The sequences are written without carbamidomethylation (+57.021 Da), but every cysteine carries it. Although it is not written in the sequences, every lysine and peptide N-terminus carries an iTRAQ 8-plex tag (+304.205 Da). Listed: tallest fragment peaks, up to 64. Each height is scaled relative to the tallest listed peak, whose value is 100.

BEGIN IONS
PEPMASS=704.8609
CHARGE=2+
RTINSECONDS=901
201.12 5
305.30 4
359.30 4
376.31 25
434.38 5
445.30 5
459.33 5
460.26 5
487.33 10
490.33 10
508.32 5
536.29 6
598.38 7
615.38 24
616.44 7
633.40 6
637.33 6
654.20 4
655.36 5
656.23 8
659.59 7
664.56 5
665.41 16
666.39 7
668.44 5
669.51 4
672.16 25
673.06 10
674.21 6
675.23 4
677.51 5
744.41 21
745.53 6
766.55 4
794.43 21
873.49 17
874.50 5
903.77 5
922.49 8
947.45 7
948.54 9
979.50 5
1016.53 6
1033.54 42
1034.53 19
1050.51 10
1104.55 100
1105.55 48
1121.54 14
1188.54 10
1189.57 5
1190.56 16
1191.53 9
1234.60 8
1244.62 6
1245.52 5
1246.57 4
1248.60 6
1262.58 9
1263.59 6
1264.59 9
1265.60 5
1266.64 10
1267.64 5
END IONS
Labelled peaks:
- y3 +ALR, 359.30
- y5 +GA, 487.33
- y6 +Q, 615.38
- y7 +E, 744.41
- y8 +E, 873.49
- y9 +C, 1033.54
- b1 +A, 376.31
- b2 +C, 536.29
- b3 +E, 665.41
- b4 +E, 794.43
- b5 +Q, 922.49
- b6 +G, 979.50
- b7 +A, 1050.51
- b8 +A, 1121.54
- b9 +L, 1234.60
- y6-NH3, 598.38
- y9-NH3, 1016.53
- b8-NH3, 1104.55
- a2, 508.32
- a3, 637.33
- a4, 766.55
- y6 iso1, 616.44
- b3 iso1, 666.39
- y7 iso1, 745.53
- y8 iso1, 874.50
- y9 iso1, 1034.53
- b8-NH3 iso1, 1105.55
Likeliest peptide: ACEEQGAALR
Reliability: almost certain
Formula: C50[13C]7H97N18[15N]O20S
Monoisotopic mass: 1407.7083 Da
Mass error: -0.8 ppm
Intensity explained: 64%
From protein: EMAP like 2 (Eml2, A0A8L2QPN8)
Measured neutral mass: 1407.707 Da
Order taken from the database: none

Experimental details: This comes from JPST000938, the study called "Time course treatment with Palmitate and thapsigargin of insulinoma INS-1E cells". The biological source of the sample is Rattus rattus. The sample was digested using trypsin. Run on LTQ Orbitrap Velos, fragmented with CID. Fragment masses are of low resolution, good to about 0.5 m/z.